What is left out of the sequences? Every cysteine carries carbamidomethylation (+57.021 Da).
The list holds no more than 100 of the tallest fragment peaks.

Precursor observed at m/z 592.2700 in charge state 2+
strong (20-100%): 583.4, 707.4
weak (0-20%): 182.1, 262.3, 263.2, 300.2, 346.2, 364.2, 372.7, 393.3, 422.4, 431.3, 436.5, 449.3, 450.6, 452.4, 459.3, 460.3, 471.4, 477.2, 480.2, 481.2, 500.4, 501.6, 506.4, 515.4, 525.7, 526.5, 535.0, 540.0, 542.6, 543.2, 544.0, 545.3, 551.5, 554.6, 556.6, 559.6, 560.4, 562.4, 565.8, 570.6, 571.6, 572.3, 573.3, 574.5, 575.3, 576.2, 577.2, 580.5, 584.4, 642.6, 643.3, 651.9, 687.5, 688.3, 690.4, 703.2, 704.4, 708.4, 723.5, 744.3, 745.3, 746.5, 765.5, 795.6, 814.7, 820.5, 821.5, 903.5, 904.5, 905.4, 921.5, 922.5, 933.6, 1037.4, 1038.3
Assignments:
262.3 y2
393.3 y3
480.2 y4
707.4 y6
820.5 y7
921.5 y8
263.2 b2
364.2 b3
477.2 b4
704.4 b6
577.2 y5-NH3
903.5 y8-H2O
346.2 b3-H2O
459.3 b4-H2O
572.3 b5-H2O
449.3 a4
562.4 a5
583.4 precursor-H2O++
460.3 b4-H2O isotope
481.2 y4 isotope
573.3 b5-H2O isotope
708.4 y6 isotope
821.5 y7 isotope
Proposed peptides:
#1 DM[+15.9949]TLLNSMDK (0.99)
Modifications: oxidation on M2; Elemental formula: C47H82N12O19S2; Calculated monoisotopic mass: 1182.5261 Da; Mass error: -0.5 ppm; Explained intensity: 64%; Backbone bonds with an ion: 6 of 9; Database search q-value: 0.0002

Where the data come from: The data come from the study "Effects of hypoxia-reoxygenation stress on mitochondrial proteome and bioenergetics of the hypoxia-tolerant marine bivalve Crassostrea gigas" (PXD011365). The sample is from Magallana gigas. Conditions of this sample: material: gill mitochondria; extract: phosphoprotein-enriched mitochondrial proteins. Peptides were generated by digestion with trypsin. MS2 resolution: low (0.5 m/z tolerance).